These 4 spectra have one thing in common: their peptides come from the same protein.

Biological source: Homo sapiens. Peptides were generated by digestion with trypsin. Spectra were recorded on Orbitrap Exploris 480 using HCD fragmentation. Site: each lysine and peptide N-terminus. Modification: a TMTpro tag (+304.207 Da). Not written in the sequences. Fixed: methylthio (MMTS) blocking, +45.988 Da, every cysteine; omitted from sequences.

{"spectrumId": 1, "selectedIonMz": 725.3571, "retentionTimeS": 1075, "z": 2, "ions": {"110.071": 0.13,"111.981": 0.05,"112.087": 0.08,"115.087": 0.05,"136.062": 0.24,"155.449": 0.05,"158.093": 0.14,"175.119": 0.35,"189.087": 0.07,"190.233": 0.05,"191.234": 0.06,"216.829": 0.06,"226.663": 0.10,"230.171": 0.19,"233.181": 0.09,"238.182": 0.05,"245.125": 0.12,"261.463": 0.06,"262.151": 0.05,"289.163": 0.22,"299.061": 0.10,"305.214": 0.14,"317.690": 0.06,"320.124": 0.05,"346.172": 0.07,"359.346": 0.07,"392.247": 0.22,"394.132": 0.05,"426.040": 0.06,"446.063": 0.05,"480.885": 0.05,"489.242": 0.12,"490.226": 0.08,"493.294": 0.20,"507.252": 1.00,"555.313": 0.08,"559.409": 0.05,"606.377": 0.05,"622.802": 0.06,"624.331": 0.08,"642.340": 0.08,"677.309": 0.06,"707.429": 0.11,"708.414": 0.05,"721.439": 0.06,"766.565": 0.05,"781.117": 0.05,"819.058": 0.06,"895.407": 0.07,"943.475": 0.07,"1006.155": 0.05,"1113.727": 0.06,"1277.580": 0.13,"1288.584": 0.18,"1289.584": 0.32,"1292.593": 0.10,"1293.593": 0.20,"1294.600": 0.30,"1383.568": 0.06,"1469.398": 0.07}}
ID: SYSVSDGSTSR
Chance of being right: 0.99
Peak labels: 112.087 is R-NH3 immonium; 158.093 is y1-NH3; 175.119 is y1; 245.125 is y2-NH3; 262.151 is y2; 305.214 is intact tag; 346.172 is y3-NH3; 392.247 is b1; 489.242 is y5-H2O; 490.226 is y5-NH3; 507.252 is y5; 555.313 is b2; 624.331 is b3-H2O; 642.340 is b3; 895.407 is y9; 943.475 is b6

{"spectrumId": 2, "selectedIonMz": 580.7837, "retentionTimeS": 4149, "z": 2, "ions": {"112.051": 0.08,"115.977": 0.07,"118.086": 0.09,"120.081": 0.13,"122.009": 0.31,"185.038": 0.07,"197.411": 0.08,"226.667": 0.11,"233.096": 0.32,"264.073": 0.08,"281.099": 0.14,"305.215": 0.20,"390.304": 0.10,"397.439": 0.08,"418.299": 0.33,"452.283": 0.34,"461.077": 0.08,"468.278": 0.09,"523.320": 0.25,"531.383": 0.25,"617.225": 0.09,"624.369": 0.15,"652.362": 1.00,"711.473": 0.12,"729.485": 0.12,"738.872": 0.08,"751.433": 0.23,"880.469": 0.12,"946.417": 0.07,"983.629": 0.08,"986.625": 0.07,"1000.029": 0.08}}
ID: FAEVECL
Chance of being right: 0.95
Peak labels: 120.081 is F immonium; 281.099 is y2; 305.215 is intact tag; 452.283 is b1; 523.320 is b2; 624.369 is a3; 652.362 is b3; 751.433 is b4; 880.469 is b5

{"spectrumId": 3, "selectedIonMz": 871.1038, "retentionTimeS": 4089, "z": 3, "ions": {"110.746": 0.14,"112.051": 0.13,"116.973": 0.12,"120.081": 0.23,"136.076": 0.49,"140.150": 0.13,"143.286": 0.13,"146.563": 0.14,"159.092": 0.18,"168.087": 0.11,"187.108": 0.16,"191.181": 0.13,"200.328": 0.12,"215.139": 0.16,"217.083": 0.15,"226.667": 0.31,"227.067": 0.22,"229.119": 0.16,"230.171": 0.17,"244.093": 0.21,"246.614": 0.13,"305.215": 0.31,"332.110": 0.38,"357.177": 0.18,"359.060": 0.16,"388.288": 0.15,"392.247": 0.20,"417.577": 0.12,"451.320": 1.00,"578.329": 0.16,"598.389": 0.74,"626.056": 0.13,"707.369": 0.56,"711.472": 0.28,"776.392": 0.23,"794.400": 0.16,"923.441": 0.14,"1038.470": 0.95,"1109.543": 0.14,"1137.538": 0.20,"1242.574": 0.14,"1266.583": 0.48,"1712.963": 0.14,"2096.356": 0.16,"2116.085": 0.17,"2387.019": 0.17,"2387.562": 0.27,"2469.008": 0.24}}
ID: SWESEDVEIQDYDLFK
Chance of being right: 0.99
Peak labels: 120.081 is F immonium; 136.076 is Y immonium; 159.092 is W immonium; 217.083 is internal ES; 229.119 is internal VE; 244.093 is internal QD; 305.215 is intact tag; 332.110 is internal SED; 357.177 is internal IQD; 392.247 is b1; 451.320 is y1; 578.329 is b2; 598.389 is y2; 707.369 is b3; 711.472 is y3; 776.392 is b4-H2O; 794.400 is b4; 923.441 is b5; 1038.470 is b6; 1109.543 is a7; 1137.538 is b7; 1266.583 is b8

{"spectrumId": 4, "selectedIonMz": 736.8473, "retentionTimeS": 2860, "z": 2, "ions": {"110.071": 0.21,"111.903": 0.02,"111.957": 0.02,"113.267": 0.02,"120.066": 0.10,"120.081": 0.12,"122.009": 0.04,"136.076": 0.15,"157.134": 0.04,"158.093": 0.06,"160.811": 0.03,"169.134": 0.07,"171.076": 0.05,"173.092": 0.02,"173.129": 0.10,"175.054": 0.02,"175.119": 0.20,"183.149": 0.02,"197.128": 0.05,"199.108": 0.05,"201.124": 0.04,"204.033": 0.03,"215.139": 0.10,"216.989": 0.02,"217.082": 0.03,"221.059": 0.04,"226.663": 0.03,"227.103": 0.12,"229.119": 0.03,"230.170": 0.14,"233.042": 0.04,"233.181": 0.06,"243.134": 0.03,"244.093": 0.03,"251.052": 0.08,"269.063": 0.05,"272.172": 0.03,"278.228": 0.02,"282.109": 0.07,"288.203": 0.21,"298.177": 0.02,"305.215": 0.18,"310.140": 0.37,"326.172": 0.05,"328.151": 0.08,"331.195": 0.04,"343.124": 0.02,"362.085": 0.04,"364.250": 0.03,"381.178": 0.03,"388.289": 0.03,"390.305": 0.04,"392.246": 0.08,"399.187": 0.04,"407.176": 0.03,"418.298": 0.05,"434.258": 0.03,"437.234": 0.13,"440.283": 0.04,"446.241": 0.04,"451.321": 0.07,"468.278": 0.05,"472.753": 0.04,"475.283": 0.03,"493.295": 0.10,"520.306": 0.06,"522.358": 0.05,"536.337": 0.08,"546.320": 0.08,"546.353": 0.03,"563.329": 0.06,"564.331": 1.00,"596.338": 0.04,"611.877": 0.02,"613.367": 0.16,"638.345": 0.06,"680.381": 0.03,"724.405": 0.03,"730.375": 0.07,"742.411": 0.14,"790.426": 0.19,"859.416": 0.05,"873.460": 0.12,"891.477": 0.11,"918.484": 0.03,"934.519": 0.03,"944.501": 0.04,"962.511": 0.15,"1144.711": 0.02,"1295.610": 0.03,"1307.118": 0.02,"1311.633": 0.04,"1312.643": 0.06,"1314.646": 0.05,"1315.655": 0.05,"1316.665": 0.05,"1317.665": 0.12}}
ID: STAPETAIECT
Chance of being right: 0.99
Peak labels: 120.066 is y1; 251.052 is y2-H2O; 269.063 is y2; 305.215 is intact tag; 310.140 is internal PET-H2O; 328.151 is internal PET; 364.250 is a1; 392.246 is b1; 399.187 is internal TAPE; 475.283 is b2-H2O; 493.295 is b2; 536.337 is a3; 546.320 is b3-H2O; 564.331 is b3; 790.426 is b5; 873.460 is b6-H2O; 891.477 is b6; 934.519 is a7; 944.501 is b7-H2O; 962.511 is b7

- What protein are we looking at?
  Chromodomain-helicase-DNA-binding protein 4 (CHD4, Q14839).